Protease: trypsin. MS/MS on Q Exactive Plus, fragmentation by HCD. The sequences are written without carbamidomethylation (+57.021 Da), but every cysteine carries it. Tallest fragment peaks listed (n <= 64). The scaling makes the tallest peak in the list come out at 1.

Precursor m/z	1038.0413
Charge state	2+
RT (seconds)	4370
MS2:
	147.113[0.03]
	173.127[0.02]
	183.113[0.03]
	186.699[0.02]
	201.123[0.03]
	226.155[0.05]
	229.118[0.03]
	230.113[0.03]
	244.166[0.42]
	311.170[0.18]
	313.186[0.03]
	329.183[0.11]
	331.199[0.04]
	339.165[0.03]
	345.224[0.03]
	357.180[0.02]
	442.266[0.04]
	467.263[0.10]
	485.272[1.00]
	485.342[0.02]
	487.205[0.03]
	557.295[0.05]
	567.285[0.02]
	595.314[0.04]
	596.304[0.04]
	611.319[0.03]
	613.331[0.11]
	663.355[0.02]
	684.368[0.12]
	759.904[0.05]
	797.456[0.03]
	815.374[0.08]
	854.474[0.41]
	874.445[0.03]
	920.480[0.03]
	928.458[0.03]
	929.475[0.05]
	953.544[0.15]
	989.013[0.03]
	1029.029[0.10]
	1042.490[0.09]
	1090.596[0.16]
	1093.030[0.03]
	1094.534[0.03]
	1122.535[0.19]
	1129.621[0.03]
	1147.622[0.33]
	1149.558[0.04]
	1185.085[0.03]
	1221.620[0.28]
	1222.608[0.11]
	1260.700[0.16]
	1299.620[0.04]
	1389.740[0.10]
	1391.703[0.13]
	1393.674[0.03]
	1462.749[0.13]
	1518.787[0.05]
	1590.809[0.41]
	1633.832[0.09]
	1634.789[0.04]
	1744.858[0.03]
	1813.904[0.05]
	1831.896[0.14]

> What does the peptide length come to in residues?
Residues: 20.

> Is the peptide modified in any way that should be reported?
Modifications to report: none.

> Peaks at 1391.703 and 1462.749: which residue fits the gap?
Delta = 71.046; match: alanine (A) (residue mass 71.037).

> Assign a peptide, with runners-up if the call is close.
- VTQLDEELGHVGLAQPGSPK (almost certain)

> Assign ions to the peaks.
147.113 y1+, 173.127 a2+, 183.113 b2-H2O+, 201.123 b2+, 226.155 y2-H2O+, 229.118 LD internal, 230.113 TQ internal, 244.166 y2+, 311.170 b3-H2O+, 313.186 y3-H2O+, 329.183 b3+, 331.199 y3+, 339.165 PGSP internal, 357.180 QLD internal, 442.266 b4+, 467.263 y5-H2O+, 485.272 y5+, 487.205 LDEE internal, 557.295 b5+, 595.314 y6-H2O+, 596.304 y6-NH3+, 611.319 b11++, 613.331 y6+, 684.368 y7+, 759.904 y15++, 797.456 y8+, 815.374 b7+, 854.474 y9+, 928.458 b8+, 929.475 y18-NH3++, 953.544 y10+, 1029.029 precursor-H2O++, 1090.596 y11+, 1122.535 b10+, 1129.621 y12-H2O+, 1147.622 y12+, 1221.620 b11+, 1260.700 y13+, 1389.740 y14+, 1391.703 b13+, 1462.749 b14+, 1518.787 y15+, 1590.809 b15+, 1633.832 y16+, 1744.858 b17+, 1813.904 b18-H2O+, 1831.896 b18+

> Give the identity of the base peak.
The m/z 485.272 peak is y5+, meaning the last 5 residues (PGSPK), charge 1+.

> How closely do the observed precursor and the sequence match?
Calculated m/z 1038.0420 implies an error of -0.7 ppm.